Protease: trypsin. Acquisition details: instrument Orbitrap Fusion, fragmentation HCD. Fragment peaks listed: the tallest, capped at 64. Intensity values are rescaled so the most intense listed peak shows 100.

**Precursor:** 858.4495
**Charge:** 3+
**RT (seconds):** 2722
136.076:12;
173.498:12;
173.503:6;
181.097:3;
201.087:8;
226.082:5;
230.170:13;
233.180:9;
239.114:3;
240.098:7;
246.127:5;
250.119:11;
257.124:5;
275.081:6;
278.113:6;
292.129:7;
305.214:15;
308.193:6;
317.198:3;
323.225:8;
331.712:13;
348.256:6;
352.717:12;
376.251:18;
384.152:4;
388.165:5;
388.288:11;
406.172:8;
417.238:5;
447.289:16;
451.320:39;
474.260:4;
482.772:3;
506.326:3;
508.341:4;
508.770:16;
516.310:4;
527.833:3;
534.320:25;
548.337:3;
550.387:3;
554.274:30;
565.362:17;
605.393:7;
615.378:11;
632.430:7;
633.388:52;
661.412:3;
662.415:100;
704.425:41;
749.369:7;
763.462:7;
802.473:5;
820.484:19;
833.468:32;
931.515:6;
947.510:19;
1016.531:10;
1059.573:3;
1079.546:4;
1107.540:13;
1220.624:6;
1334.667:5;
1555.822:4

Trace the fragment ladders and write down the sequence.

Given a precursor m/z of 858.4495 and a charge of 3+, the neutral mass equals 2572.327 Da.

Stepping through the y ions from the C-terminus, beginning from water plus a proton (19.018):
y1 451.320: +432.302 = K(+304.21)
y2 565.362: +114.042 = N
y3 662.415: +97.053 = P
y4 763.462: +101.047 = T
y5 820.484: +57.022 = G
Spacing between the final y ion and MH+: 1752.85 = a gap, left open

b series, read from the N-terminus, starting from a proton (1.007):
b1 376.251: +375.244 = A with the terminal +304.21
b2 447.289: +71.038 = A
b3 534.320: +87.031 = S
b4 633.388: +99.068 = V
b5 704.425: +71.037 = A
b6 833.468: +129.043 = E
b7 947.510: +114.042 = N
b8 1107.540: +160.030 = C(+57.02)
b9 1220.624: +113.084 = L/I
b10 1334.667: +114.043 = N

Across the two ladders, b 1334.667 to the complement of y 820.484: 419.19 = a gap, left open

Together the steps give (+304.21)-AASVAENC(+57.02)LN[gap 419.19]GTPNK(+304.21), with each open stretch written as its mass. Each L may be isoleucine.

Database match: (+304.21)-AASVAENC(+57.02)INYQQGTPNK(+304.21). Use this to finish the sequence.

The gap of 419.19 is YQQ, calculated 419.180.
Calculated mass 2572.320 Da; observed 2572.327 Da.

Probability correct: 99%
Ions assigned: 451.320 (y1), 565.362 (y2), 662.415 (y3), 331.712 (y3^2), 763.462 (y4), 820.484 (y5), 376.251 (b1), 447.289 (b2), 534.320 (b3), 633.388 (b4), 704.425 (b5), 833.468 (b6), 947.510 (b7), 1107.540 (b8), 1220.624 (b9), 1334.667 (b10), 548.337 (y2-17), 802.473 (y5-18), 931.515 (y6-17), 1059.573 (y7-17), 516.310 (b3-18), 615.378 (b4-18), 348.256 (a1), 506.326 (a3), 605.393 (a4), 1079.546 (a8), 201.087 (internal AE), 250.119 (internal NY-28), 257.124 (internal QQ), 275.081 (internal NC(+57.02)), 278.113 (internal NY), 292.129 (internal YQ), 388.165 (internal NC(+57.02)I), 406.172 (internal NYQ), 136.076 (imm(Y)), 305.214 (intact tag)